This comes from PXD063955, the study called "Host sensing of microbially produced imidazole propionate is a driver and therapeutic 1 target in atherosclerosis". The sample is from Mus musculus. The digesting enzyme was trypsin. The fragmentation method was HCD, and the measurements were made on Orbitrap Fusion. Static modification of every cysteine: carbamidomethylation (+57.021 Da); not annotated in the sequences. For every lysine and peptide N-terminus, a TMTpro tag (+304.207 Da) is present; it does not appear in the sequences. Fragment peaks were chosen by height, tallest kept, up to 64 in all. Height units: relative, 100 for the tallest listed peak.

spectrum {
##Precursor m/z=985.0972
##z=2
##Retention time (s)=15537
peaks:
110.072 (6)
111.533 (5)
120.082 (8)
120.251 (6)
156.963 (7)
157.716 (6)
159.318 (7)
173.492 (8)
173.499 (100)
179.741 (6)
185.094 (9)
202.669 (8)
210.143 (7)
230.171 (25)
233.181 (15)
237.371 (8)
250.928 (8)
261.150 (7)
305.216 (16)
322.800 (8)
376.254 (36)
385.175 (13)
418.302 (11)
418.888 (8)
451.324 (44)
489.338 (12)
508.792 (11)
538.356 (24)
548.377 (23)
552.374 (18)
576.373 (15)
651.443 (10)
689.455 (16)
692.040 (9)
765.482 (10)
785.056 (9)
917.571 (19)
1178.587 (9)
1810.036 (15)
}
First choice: ALSLVELSSNVTK
ID confidence: 0.99
Modified residues: only the fixed ones; Chemical formula: C75[13C]14H155N17[15N]4O27; Theoretical neutral mass: 1968.1752 Da; Error: +2.3 ppm; Share of listed intensity explained: 38%; Protein: Non-SMC condensin I complex, subunit G (Ncapg, E9PWG6); Taxon: Mus musculus; Measured neutral mass: 1968.180 Da; Residues whose order the peaks leave open: V5-E6, L7-S9
Fragment annotation: 451.324 (y1); 552.374 (y2); 651.443 (y3); 765.482 (y4); 376.254 (b1); 489.338 (b2); 576.373 (b3); 689.455 (b4); 917.571 (b6); 548.377 (a3); 305.216 (whole tag)